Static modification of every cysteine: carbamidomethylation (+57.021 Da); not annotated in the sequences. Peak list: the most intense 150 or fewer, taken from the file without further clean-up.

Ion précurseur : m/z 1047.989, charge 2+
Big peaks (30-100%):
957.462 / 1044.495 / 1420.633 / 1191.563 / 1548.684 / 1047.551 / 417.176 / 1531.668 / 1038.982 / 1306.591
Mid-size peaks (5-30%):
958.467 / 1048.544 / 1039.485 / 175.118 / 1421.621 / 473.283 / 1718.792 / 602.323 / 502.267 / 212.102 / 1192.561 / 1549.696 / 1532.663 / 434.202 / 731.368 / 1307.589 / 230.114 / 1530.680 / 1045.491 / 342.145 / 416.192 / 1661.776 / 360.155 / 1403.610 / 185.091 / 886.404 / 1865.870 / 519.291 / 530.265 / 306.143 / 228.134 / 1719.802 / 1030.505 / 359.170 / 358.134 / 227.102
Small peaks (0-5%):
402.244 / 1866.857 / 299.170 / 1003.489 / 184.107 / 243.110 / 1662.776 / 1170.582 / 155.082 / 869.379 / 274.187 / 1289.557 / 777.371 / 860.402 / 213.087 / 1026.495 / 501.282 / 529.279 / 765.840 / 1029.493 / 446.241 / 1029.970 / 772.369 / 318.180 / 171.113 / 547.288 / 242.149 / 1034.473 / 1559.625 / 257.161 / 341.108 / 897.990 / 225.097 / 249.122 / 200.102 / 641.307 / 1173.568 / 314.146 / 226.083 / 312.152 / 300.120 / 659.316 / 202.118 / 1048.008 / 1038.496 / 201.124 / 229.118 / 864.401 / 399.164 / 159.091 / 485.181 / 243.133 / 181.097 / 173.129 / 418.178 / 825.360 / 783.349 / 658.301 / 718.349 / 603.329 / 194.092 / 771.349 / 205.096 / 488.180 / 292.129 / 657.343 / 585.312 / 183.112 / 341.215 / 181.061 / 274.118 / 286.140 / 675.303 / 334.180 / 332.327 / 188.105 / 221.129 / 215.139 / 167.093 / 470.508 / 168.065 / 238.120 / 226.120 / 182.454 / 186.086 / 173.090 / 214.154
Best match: QTFGIQNDFSPEEEAQVR
Reliability: confident, 99%
Matched intensity: 77%
Bond coverage: 16 of 17
Organism: Phaeodactylum tricornutum
Measured neutral mass: 2093.963 Da
Order not shown by the fragments: Q1-T2
Labelled peaks: 957.462 = y8, 1044.495 = y9, 1420.633 = y12, 1191.563 = y10, 1548.684 = y13, 417.176 = b4-NH3, 1531.668 = y13-NH3, 1038.982 = prec-H2O++, 1306.591 = y11, 958.467 = y8 M+1, 1039.485 = prec-H2O++ M+1, 175.118 = y1, 473.283 = y4, 1718.792 = y15, 602.323 = y5, 212.102 = b2-H2O, 1192.561 = y10 M+1, 1549.696 = y13 M+1, 1532.663 = y13-NH3 M+1, 434.202 = b4, 731.368 = y6, 1307.589 = y11 M+1, 230.114 = b2, 1530.680 = y13-H2O, 1045.491 = y9 M+1, 416.192 = b4-H2O, 1661.776 = y14, 360.155 = b3-NH3, 1403.610 = y12-NH3, 185.091 = int SP, 886.404 = b8-H2O, 1865.870 = y16, 519.291 = a5, 530.265 = b5-NH3, 306.143 = int TFG, 228.134 = int QV, 1719.802 = y15 M+1, 359.170 = b3-H2O, 358.134 = int QND, 227.102 = int PE, 402.244 = y3, 299.170 = int GIQ, 243.110 = int QN, 1662.776 = y14 M+1, 274.187 = y2, 1289.557 = y11-NH3, 860.402 = y7, 213.087 = b2-NH3, 1026.495 = y9-H2O, 529.279 = b5-H2O, 765.840 = y13-H2O++, 446.241 = int FGIQ, 772.369 = b7-NH3, 318.180 = int FGI, 171.113 = int GI, 547.288 = b5, 242.149 = int IQ, 257.161 = y2-NH3, 249.122 = int TF, 200.102 = int AQ, 202.118 = a2, 418.178 = b4-NH3 M+1, 603.329 = y5 M+1, 205.096 = int FG, 657.343 = b6-H2O, 221.129 = int TF-CO, 214.154 = int IQ-CO

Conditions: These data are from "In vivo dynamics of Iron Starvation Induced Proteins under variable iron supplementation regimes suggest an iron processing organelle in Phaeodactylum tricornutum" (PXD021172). In terms of species, the sample is from Phaeodactylum tricornutum. Recorded for this sample: material: cells. The proteins had been digested by trypsin. The mass spectrometer was Q Exactive Plus.